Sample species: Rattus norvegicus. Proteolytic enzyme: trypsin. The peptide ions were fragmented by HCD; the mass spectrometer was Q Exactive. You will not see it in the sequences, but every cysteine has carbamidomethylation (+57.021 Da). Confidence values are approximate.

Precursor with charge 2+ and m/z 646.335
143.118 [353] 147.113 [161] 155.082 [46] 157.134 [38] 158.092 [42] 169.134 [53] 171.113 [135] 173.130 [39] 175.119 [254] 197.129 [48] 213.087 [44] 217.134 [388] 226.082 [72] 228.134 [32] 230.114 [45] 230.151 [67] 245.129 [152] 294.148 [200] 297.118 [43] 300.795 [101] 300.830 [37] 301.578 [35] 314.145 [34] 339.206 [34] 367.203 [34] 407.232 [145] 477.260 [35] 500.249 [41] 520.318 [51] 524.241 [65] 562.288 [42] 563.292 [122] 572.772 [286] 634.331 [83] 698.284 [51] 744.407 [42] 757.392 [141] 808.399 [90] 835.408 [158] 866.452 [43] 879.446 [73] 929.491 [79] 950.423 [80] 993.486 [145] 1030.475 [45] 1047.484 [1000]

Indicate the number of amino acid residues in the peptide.
The peptide is 11 residues long.

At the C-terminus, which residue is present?
K (lysine).

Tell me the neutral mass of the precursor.
(m/z − 1.00728) × 2 = 1290.655 Da.

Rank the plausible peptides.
{"AVQNACQILM(ox)K": "high"}

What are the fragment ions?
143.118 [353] [a2+] 147.113 [161] [y1+] 155.082 [46] [n/a] 157.134 [38] [n/a] 158.092 [42] [n/a] 169.134 [53] [n/a] 171.113 [135] [b2+] 173.130 [39] [n/a] 175.119 [254] [n/a] 197.129 [48] [n/a] 213.087 [44] [n/a] 217.134 [388] [n/a] 226.082 [72] [n/a] 228.134 [32] [n/a] 230.114 [45] [n/a] 230.151 [67] [y2-CH4SO+] 245.129 [152] [n/a] 294.148 [200] [y2+] 297.118 [43] [n/a] 300.795 [101] [n/a] 300.830 [37] [n/a] 301.578 [35] [n/a] 314.145 [34] [int(QNA)] 339.206 [34] [n/a] 367.203 [34] [n/a] 407.232 [145] [y3+] 477.260 [35] [n/a] 500.249 [41] [n/a] 520.318 [51] [y4+] 524.241 [65] [n/a] 562.288 [42] [n/a] 563.292 [122] [n/a] 572.772 [286] [n/a] 634.331 [83] [n/a] 698.284 [51] [n/a] 744.407 [42] [y6-CH4SO+] 757.392 [141] [n/a] 808.399 [90] [y6+] 835.408 [158] [n/a] 866.452 [43] [n/a] 879.446 [73] [y7+] 929.491 [79] [y8-CH4SO+] 950.423 [80] [n/a] 993.486 [145] [y8+] 1030.475 [45] [n/a] 1047.484 [1000] [n/a]

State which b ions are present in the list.
b2.